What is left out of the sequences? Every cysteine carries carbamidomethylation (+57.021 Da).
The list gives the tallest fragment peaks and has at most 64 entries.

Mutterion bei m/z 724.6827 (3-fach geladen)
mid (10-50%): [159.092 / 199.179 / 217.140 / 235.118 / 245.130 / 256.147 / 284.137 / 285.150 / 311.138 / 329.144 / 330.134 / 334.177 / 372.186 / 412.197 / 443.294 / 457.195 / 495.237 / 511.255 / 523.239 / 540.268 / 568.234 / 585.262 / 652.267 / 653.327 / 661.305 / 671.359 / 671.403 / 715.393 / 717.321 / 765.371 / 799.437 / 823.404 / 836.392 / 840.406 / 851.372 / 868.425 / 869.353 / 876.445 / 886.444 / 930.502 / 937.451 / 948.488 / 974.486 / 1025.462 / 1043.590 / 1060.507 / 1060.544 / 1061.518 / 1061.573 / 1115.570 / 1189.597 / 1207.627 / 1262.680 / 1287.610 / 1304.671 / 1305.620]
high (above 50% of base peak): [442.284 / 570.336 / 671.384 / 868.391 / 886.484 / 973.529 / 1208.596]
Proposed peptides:
1) QEAQAGPWPFSSSQTQPAVR, 99%
Modifications: none | Theoretical neutral mass: 2171.0396 Da | Error: -6.1 ppm | Bonds covered: 11 of 19 | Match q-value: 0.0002 | Protein: Disabled homolog 2 (DAB2, P98082) | Taxon: Homo sapiens | Neutral mass: 2171.026 Da
Peak labels: 159.092 immonium W; 311.138 b3-H2O; 329.144 b3; 412.197 int. AGPW; 442.284 y4; 457.195 b4; 568.234 b6-NH3; 570.336 y5; 585.262 b6; 671.384 y6; 799.437 y7; 840.406 a8; 851.372 b8-NH3; 868.391 b8; 886.484 y8; 1060.544 y10; 1189.597 y11-H2O; 1207.627 y11; 1287.610 y12-NH3; 1304.671 y12

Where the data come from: The biological source of the sample is Homo sapiens. Enzymatic digestion was performed using trypsin. These spectra were measured on TripleTOF 5600.